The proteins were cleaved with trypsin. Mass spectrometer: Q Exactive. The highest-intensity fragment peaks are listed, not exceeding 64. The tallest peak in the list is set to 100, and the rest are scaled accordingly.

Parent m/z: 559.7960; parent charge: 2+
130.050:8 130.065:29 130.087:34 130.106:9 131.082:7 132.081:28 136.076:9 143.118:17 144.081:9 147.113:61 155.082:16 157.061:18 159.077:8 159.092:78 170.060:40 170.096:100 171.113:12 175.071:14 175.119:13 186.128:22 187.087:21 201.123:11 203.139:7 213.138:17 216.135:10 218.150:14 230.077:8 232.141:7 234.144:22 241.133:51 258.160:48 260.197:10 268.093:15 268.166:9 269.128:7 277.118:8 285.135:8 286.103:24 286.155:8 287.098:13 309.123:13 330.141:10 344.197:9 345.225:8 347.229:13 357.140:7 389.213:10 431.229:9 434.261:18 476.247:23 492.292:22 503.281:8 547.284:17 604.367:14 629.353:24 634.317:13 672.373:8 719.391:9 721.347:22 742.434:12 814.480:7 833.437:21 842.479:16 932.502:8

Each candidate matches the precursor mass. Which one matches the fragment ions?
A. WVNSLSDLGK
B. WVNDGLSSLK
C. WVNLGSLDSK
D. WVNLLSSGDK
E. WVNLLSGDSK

It's B: WVNDGLSSLK.

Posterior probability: 99%
Assigned peaks: 130.087 [y1-17], 147.113 [y1], 159.092 [W immonium], 258.160 [a2], 260.197 [y2], 286.155 [b2], 287.098 [internal-NDG], 347.229 [y3], 434.261 [y4], 604.367 [y6], 719.391 [y7], 833.437 [y8], 932.502 [y9]